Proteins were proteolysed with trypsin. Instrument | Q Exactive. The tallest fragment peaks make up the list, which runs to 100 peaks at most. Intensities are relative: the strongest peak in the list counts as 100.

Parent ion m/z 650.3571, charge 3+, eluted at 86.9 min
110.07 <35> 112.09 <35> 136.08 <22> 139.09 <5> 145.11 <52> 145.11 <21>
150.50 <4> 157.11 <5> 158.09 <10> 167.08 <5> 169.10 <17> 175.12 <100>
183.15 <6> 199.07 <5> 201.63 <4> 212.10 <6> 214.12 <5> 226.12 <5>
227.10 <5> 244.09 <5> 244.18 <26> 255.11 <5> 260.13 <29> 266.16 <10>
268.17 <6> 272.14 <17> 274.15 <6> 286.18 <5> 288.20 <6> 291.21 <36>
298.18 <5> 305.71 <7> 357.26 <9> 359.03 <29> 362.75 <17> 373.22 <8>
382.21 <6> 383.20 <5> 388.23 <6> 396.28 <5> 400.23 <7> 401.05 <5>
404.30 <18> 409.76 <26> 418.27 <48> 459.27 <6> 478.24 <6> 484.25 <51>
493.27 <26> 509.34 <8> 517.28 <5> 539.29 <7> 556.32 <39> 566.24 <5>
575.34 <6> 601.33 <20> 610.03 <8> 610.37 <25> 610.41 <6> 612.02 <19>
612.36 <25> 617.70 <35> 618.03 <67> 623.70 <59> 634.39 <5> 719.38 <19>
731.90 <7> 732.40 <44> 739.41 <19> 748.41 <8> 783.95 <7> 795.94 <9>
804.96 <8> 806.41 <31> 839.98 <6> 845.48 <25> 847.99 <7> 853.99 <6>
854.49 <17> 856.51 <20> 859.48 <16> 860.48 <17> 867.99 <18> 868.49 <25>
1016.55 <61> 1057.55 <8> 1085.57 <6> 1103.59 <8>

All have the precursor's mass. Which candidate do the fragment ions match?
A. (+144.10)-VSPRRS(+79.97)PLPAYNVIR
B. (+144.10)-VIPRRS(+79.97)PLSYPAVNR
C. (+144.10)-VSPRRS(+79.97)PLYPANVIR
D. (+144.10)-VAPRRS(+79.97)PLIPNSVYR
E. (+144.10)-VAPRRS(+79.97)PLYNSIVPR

Option B. Matching b and y ions: 3 for A, 11 for B, 3 for C, 2 for D and 3 for E.

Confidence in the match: very strong, 99%
Interpreted peaks: 175.12 [y_1], 618.03 [prec-H3PO4^3+ 13C], 1016.55 [y_9], 145.11 [tag ion], 418.27 [b_6-H3PO4^2+], 556.32 [y_5], 112.09 [imm. R-NH3], 617.70 [prec-H3PO4^3+], 806.41 [y_7], 244.18 [b_1], 136.08 [imm. Y], 719.38 [y_6], 272.14 [y_2-NH3], 158.09 [y_1-NH3], 357.26 [b_2], 305.71 [b_4^2+], 539.29 [y_5-NH3], 268.17 [int PAV], 1085.57 [y_10-H3PO4], 610.41 [b_4], 388.23 [y_3], 459.27 [y_4], 382.21 [int PAVN], 298.18 [int PLS], 157.11 [y_1-H2O]